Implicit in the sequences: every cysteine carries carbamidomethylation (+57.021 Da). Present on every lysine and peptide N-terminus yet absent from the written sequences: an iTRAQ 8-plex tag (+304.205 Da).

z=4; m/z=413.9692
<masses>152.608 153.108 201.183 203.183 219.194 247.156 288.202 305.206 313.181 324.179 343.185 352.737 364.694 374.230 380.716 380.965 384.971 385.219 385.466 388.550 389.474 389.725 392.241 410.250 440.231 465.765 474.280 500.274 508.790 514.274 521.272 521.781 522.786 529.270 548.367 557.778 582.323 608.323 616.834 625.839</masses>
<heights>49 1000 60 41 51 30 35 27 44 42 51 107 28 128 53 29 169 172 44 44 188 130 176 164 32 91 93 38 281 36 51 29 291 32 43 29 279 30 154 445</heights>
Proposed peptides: {"SFS(+79.97)QDRPK": "95%"}
Mods: phosphorylation on S3; Molecular formula: C55[13C]14H114N19[15N]2O23P; Share of listed intensity explained: 33%; Bond coverage: 6 of 7; Neutral mass: 1651.848 Da; Order taken from the database: P7-K8
Peak annotations:
ion	m/z
whole tag	305.206
y3²⁺	352.737
precursor-H3PO4⁴⁺	389.474
precursor-H3PO4⁴⁺+i	389.725
b1	392.241
y4²⁺	410.250
y5-NH3²⁺	465.765
y5²⁺	474.280
y6-H3PO4²⁺	508.790
y2	548.367
y6²⁺	557.778
y7-H3PO4²⁺	582.323

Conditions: The sample is from Phaeodactylum tricornutum. Sample conditions: material: cells; fraction: fraction 3. The instrument in this experiment was LTQ Orbitrap Velos.